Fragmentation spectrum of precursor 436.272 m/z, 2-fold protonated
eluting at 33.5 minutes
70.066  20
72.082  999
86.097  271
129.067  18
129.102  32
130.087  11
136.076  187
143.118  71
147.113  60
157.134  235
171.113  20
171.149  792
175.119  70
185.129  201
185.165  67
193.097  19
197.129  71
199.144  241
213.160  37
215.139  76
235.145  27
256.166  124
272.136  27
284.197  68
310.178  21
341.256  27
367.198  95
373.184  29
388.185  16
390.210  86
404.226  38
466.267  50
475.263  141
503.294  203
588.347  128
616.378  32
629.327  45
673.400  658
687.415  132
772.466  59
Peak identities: immonium V (72.08) | a2 (171.15) | y6 (673.40) | immonium L/I (86.10) | b2 (199.14) | y4 (503.29) | b3 (256.17) | y3 (390.21) | internal IT (215.14) | internal IT-18 (197.13) | internal GI-28 (143.12) | y1 (175.12) | y7 (772.47) | y5 (616.38) | y3-17 (373.18) | y2-17 (272.14) | internal GI (171.11)
Best match: VVGIITNR
Conf.: near certain
Mods: none
Chemical formula: C38H70N12O11
Monoisotopic mass: 870.5287 Da
Bonds covered: 6 of 7
Looks chimeric with: AIVLATGAR, 2+, precursor 436.27. Ions: b2 (185.13) | b3 (284.20) | y4 (404.23) | y5 (475.26) | y6 (588.35) | y7 (687.42)

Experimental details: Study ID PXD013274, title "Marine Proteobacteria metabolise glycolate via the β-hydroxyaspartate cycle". This one is from Paracoccus denitrificans PD1222. Experimental condition: strain: PD1222; material: cells; time: mid-exponential phase; extract: SDS lysate, tryptic peptides (SP3). Enzyme used for proteolysis: trypsin. Analysis was carried out on Q Exactive.